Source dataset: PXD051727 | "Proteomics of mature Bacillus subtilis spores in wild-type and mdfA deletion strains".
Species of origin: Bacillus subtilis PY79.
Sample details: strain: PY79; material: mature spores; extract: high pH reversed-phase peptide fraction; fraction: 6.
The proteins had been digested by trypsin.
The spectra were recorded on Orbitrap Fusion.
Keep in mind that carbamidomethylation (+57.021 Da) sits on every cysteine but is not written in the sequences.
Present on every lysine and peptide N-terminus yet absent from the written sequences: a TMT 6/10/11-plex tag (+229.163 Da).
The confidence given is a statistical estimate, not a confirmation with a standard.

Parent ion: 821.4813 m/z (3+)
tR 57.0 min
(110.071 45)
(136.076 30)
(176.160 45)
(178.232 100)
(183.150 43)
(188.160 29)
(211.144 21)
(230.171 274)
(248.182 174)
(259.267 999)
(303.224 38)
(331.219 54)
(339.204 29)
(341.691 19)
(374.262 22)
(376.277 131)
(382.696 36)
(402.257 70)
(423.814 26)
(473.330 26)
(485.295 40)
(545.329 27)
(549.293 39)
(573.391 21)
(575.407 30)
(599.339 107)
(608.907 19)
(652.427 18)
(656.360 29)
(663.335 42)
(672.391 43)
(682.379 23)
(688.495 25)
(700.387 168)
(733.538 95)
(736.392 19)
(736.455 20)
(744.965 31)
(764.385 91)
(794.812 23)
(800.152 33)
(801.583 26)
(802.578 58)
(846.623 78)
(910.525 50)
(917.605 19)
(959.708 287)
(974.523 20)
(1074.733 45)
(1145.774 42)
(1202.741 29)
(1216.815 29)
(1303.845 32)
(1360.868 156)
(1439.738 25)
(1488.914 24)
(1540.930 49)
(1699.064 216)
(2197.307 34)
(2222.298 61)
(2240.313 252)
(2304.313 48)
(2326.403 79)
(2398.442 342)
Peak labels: 230.171 [cleaved tag], 303.224 [a_1], 331.219 [b_1], 339.204 [internal PIQ], 374.262 [a_2], 376.277 [y_1], 402.257 [b_2], 423.814 [y_3 2+], 485.295 [b_3-CH4SO], 549.293 [b_3], 573.391 [y_6 2+], 599.339 [b_4-CH4SO], 608.907 [y_7 2+], 652.427 [y_8 2+], 663.335 [b_4], 700.387 [b_5-CH4SO], 733.538 [y_2], 736.392 [a_5], 736.455 [y_10-NH3 2+], 744.965 [y_10 2+], 764.385 [b_5], 800.152 [precursor-CH4SO 3+], 846.623 [y_3], 910.525 [b_7-CH4SO], 959.708 [y_4], 974.523 [b_7], 1074.733 [y_5], 1145.774 [y_6], 1216.815 [y_7], 1303.845 [y_8], 1360.868 [y_9], 1439.738 [b_13-CH4SO], 1488.914 [y_10], 1699.064 [y_12]
Suggested sequence: TAM[+15.9949]NTPIQGSAADIIKK
Probability: 0.99
Precursor error: +1.5 ppm
Backbone bonds with an ion: 15 of 16
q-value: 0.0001
Protein's organism: Bacillus subtilis
Precursor neutral mass: 2461.422 Da